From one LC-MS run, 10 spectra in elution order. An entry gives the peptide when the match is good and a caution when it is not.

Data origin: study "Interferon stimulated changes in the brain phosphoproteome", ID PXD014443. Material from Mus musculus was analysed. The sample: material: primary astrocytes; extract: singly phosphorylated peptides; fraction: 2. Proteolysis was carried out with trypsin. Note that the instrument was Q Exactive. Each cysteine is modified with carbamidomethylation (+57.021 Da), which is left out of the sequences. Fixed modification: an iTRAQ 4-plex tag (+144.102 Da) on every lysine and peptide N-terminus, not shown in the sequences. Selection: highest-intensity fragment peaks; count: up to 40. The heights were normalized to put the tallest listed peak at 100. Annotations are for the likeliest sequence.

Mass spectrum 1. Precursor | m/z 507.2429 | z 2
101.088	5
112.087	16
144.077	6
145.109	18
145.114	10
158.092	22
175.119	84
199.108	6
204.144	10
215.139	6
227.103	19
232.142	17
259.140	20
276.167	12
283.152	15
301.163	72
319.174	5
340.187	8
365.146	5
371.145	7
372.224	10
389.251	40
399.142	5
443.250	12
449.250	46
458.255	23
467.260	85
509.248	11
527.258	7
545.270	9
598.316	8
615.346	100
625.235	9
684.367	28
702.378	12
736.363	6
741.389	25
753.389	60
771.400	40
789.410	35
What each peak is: 175.119 [y1+], 276.167 [y2+], 389.251 [y3+], 615.346 [y5+], 232.142 [b1+], 399.142 [b2+], 625.235 [b4+], 158.092 [y1-NH3+], 259.140 [y2-NH3+], 372.224 [y3-NH3+], 598.316 [y5-NH3+], 684.367 [y6-H3PO4+], 301.163 [b2-H3PO4+], 527.258 [b4-H3PO4+], 741.389 [b6-H3PO4+], 204.144 [a1+], 371.145 [a2+], 458.255 [precursor-H3PO4++], 199.108 [PE-CO internal], 215.139 [LT internal], 227.103 [PE internal], 340.187 [PEL internal], 112.087 [R-NH3 immonium], 145.109 [intact tag]
Likeliest peptide: SS[+79.9663]PELTR (prob. 98%)
Chemical formula: C36[13C]3H69N11[15N]O17P; Theoretical neutral mass: 1012.4712 Da; Precursor error: +0.0 ppm; Bonds covered: 5 of 6; From protein: Serine/arginine repetitive matrix protein 2 (Srrm2, Q8BTI8); Precursor neutral mass: 1012.471 Da; Stretches of unproven order: P3-E4

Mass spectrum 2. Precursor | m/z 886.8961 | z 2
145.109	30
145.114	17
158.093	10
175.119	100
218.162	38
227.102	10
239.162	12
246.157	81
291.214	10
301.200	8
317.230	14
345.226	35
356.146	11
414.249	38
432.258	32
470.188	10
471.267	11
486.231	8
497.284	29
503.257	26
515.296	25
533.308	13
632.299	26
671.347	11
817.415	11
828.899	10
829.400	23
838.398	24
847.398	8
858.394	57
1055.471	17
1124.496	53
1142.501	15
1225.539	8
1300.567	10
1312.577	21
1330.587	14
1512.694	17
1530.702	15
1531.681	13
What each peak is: 175.119 [y1+], 503.257 [y4+], 632.299 [y5+], 858.394 [y7+], 246.157 [b1+], 345.226 [b2+], 432.258 [b3+], 533.308 [b4+], 158.093 [y1-NH3+], 486.231 [y4-NH3+], 1055.471 [y9-H3PO4+], 1142.501 [y10-H3PO4+], 1330.587 [y12-H3PO4+], 414.249 [b3-H2O+], 515.296 [b4-H2O+], 817.415 [b7-H3PO4+], 218.162 [a1+], 317.230 [a2+], 227.102 [PE internal], 356.146 [PEE internal], 470.188 [PEEN internal], 145.109 [intact tag]
Likeliest peptide: TVSTSS[+79.9663]QPEENVDR (prob. 75%) / TVSTS[+79.9663]SQPEENVDR (prob. 25%)
From protein: Tyrosine-protein kinase ABL2 (Abl2, Q4JIM5); Precursor neutral mass: 1771.778 Da

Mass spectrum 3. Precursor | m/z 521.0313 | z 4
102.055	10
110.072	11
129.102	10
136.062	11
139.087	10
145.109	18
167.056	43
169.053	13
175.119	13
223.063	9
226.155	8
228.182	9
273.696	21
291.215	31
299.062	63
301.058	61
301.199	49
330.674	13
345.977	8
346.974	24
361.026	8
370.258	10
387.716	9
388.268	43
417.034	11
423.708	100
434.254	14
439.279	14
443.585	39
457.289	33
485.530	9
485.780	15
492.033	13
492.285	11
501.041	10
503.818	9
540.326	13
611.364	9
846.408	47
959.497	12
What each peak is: 291.215 [y1+], 388.268 [y2+], 330.674 [b4++], 846.408 [b6+], 423.708 [b6++], 959.497 [b7+], 443.585 [b9+++], 370.258 [y2-H2O+], 457.289 [y3-H3PO4+], 102.055 [E immonium], 145.109 [intact tag]
Likeliest peptide: ERTEADLPKPTS[+79.9663]PK (prob. 95%)
Chemical formula: C79[13C]9H150N22[15N]3O30P; Theoretical neutral mass: 2080.0931 Da; Precursor error: +1.4 ppm; Bonds covered: 6 of 13; Precursor neutral mass: 2080.096 Da; Stretches of unproven order: E1-E4, A5-D6, P8-K9, P10-S12

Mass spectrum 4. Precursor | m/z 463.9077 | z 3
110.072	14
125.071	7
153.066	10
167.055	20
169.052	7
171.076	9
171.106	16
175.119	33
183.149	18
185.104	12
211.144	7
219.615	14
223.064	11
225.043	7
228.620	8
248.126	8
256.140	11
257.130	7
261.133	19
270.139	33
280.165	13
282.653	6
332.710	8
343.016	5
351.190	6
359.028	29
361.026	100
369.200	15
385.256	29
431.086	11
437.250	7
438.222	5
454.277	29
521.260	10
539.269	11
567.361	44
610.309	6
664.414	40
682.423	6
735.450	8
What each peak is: 175.119 [y1+], 385.256 [y3+], 369.200 [b2+], 185.104 [b2++], 228.620 [b3++], 454.277 [y4-H3PO4+], 567.361 [y5-H3PO4+], 664.414 [y6-H3PO4+], 332.710 [y6-H3PO4++], 735.450 [y7-H3PO4+], 351.190 [b2-H2O+], 438.222 [b3-H2O+], 219.615 [b3-H2O++], 539.269 [b4-H2O+], 270.139 [b4-H2O++], 610.309 [b5-H2O+], 183.149 [PL-CO internal], 211.144 [PL internal], 110.072 [H immonium]
Likeliest peptide: SHSTAPLS[+79.9663]PLR (prob. 99%)
Chemical formula: C54[13C]3H97N17[15N]O20P; Theoretical neutral mass: 1388.6935 Da; Precursor error: +5.6 ppm; Bonds covered: 4 of 10; From protein: Rap guanine nucleotide exchange factor 3 (Rapgef3, Q8VCC8); Precursor neutral mass: 1388.701 Da; Stretches of unproven order: S1-H2, T4-S8, P9-L10

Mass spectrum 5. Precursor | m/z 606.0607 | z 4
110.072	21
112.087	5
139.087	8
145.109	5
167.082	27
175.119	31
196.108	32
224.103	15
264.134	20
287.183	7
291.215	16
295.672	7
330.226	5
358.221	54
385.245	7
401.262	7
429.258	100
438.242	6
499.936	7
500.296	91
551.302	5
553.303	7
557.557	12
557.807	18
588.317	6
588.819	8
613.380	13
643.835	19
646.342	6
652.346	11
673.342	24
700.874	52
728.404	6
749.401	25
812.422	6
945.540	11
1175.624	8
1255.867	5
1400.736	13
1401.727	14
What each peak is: 175.119 [y1+], 673.342 [y5+], 945.540 [y6+], 1175.624 [y8+], 588.317 [y8++], 652.346 [y9++], 1400.736 [y10+], 700.874 [y10++], 749.401 [y11++], 499.936 [y11+++], 287.183 [b2+], 358.221 [b3+], 429.258 [b4+], 500.296 [b5+], 613.380 [b6+], 643.835 [y9-NH3++], 812.422 [y13-H3PO4++], 330.226 [a3+], 401.262 [a4+], 728.404 [PQTEK internal], 110.072 [H immonium], 112.087 [R-NH3 immonium], 145.109 [intact tag], 588.819 [y8++ isotope]
Likeliest peptide: AAAAALSGS[+79.9663]PPQTEKPTHYR (prob. 98%)
Chemical formula: C97[13C]6H166N29[15N]2O34P; Theoretical neutral mass: 2420.2093 Da; Precursor error: +1.8 ppm; Bonds covered: 12 of 19; From protein: Putative E3 ubiquitin-protein ligase UNKL (Unkl, Q5FWH2); Precursor neutral mass: 2420.214 Da; Stretches of unproven order: A1-A2, S7-S9, T13-E14, P16-Y19

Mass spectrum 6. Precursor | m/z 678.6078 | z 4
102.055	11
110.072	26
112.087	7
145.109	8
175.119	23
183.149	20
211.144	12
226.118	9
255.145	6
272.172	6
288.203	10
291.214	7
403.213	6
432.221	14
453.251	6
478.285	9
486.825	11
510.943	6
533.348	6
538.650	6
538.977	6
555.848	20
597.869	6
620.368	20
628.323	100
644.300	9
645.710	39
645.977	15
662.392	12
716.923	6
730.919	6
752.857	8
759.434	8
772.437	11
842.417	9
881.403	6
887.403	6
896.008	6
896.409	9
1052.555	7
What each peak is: 175.119 [y1+], 272.172 [y2+], 403.213 [y3+], 628.323 [y5+], 842.417 [y7+], 1052.555 [y9+], 255.145 [y2-NH3+], 533.348 [b7-H3PO4++], 597.869 [b8-H3PO4++], 662.392 [b9-H3PO4++], 730.919 [b10-H3PO4++], 183.149 [PL-CO internal], 211.144 [PL internal], 226.118 [PQ internal], 102.055 [E immonium], 110.072 [H immonium], 112.087 [R-NH3 immonium], 145.109 [intact tag]
Likeliest peptide: RLKPRGS[+79.9663]EEHTPLVDPQMPR (prob. 99%)
Chemical formula: C108[13C]6H192N35[15N]2O35PS; Theoretical neutral mass: 2710.3982 Da; Precursor error: +1.4 ppm; Bonds covered: 6 of 19; From protein: Tubby-related protein 3 (Tulp3, O88413); Precursor neutral mass: 2710.402 Da; Stretches of unproven order: R1-T11, P12-L13, V14-D15, P16-Q17

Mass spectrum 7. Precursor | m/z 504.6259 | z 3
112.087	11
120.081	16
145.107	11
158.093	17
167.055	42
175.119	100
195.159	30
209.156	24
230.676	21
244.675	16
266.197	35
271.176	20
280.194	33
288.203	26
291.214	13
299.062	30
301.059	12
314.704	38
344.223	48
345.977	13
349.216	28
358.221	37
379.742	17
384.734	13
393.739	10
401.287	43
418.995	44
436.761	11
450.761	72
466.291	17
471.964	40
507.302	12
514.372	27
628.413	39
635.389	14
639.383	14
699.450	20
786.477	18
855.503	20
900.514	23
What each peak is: 175.119 [y1+], 288.203 [y2+], 401.287 [y3+], 514.372 [y4+], 628.413 [y5+], 699.450 [y6+], 209.156 [b1++], 244.675 [b2++], 280.194 [b3++], 158.093 [y1-NH3+], 271.176 [y2-NH3+], 855.503 [y8-H3PO4+], 314.704 [b4-H2O++], 358.221 [b5-H3PO4++], 786.477 [b6-H3PO4+], 393.739 [b6-H3PO4++], 900.514 [b7-H3PO4+], 450.761 [b7-H3PO4++], 507.302 [b8-H3PO4++], 471.964 [precursor-H3PO4+++], 112.087 [R-NH3 immonium], 145.107 [intact tag]
Likeliest peptide: KAASS[+79.9663]ANLLLR (prob. 80%) / KAAS[+79.9663]SANLLLR (prob. 20%)
From protein: Echinoderm microtubule-associated protein-like 3 (Eml3, Q8VC03); Precursor neutral mass: 1510.856 Da

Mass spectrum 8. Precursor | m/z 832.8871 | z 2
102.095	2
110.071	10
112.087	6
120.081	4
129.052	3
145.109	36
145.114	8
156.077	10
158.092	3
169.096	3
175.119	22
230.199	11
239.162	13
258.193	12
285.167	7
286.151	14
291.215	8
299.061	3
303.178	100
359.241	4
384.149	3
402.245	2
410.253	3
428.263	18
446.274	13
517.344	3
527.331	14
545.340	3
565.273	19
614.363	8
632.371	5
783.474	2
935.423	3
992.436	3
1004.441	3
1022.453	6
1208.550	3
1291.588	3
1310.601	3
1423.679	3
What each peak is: 175.119 [y1+], 303.178 [y2+], 565.273 [y4+], 258.193 [b1+], 359.241 [b2+], 446.274 [b3+], 545.340 [b4+], 632.371 [b5+], 158.092 [y1-NH3+], 285.167 [y2-H2O+], 286.151 [y2-NH3+], 935.423 [y8-H3PO4+], 1022.453 [y9-H3PO4+], 1208.550 [y11-H3PO4+], 428.263 [b3-H2O+], 527.331 [b4-H2O+], 614.363 [b5-H2O+], 230.199 [a1+], 517.344 [a4+], 112.087 [R-NH3 immonium], 120.081 [F immonium], 145.109 [intact tag]
Likeliest peptide: LTSVSSS[+79.9663]VDFDQR (prob. 55%) / LTSVSS[+79.9663]SVDFDQR (prob. 40%)
From protein: Mechanosensitive cation channel TMEM63B (Tmem63b, Q3TWI9); Precursor neutral mass: 1663.760 Da

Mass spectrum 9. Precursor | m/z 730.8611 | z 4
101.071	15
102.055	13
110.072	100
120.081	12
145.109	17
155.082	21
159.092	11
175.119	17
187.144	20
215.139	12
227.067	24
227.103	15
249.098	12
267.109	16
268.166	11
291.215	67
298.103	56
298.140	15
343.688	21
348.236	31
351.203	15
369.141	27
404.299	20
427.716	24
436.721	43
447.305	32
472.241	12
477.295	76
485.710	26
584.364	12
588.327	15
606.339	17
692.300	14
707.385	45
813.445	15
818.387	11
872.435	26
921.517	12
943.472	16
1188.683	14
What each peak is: 291.215 [y1+], 477.295 [y2+], 606.339 [y3+], 707.385 [y4+], 921.517 [y6+], 1188.683 [y9+], 215.139 [b2++], 485.710 [b7++], 588.327 [y3-H2O+], 343.688 [b5-H3PO4++], 872.435 [b7-H3PO4+], 436.721 [b7-H3PO4++], 943.472 [b8-H3PO4+], 472.241 [b8-H3PO4++], 155.082 [PG internal], 227.103 [PE internal], 249.098 [HE-H2O internal], 267.109 [HE internal], 268.166 [PGI internal], 298.140 [APE internal], 692.300 [PEAQHE internal], 101.071 [Q immonium], 102.055 [E immonium], 110.072 [H immonium], 159.092 [W immonium], 145.109 [intact tag]
Likeliest peptide: RQSS[+79.9663]TADAPEAQHEPGITITEWK (prob. 35%) / RQSST[+79.9663]ADAPEAQHEPGITITEWK (prob. 30%) / RQS[+79.9663]STADAPEAQHEPGITITEWK (prob. 25%)
From protein: Phosphorylase b kinase regulatory subunit beta (Phkb, Q7TSH2); Precursor neutral mass: 2919.415 Da

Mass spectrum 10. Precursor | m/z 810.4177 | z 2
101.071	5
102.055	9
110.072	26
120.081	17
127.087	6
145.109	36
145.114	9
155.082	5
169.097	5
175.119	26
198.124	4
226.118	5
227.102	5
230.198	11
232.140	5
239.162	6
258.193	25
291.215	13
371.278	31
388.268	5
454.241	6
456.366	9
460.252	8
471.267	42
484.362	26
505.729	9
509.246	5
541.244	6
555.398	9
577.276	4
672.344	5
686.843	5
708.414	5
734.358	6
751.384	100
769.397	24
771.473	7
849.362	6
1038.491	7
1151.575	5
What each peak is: 175.119 [y1+], 471.267 [y4+], 849.362 [y8+], 258.193 [b1+], 371.278 [b2+], 484.362 [b3+], 555.398 [b4+], 771.473 [b6+], 454.241 [y4-NH3+], 751.384 [y8-H3PO4+], 1038.491 [y11-H3PO4+], 1151.575 [y12-H3PO4+], 230.198 [a1+], 456.366 [a3+], 127.087 [PG-CO internal], 155.082 [PG internal], 169.097 [PA internal], 101.071 [Q immonium], 145.109 [intact tag]
Likeliest peptide: LLLATDPGGS[+79.9663]PAQR (prob. 98%)
Chemical formula: C64[13C]3H115N19[15N]O24P; Theoretical neutral mass: 1618.8202 Da; Precursor error: +0.4 ppm; Bonds covered: 7 of 13; From protein: Alpha-tubulin N-acetyltransferase 1 (Atat1, Q8K341); Precursor neutral mass: 1618.821 Da; Stretches of unproven order: T5-D6, P7-S10, P11-Q13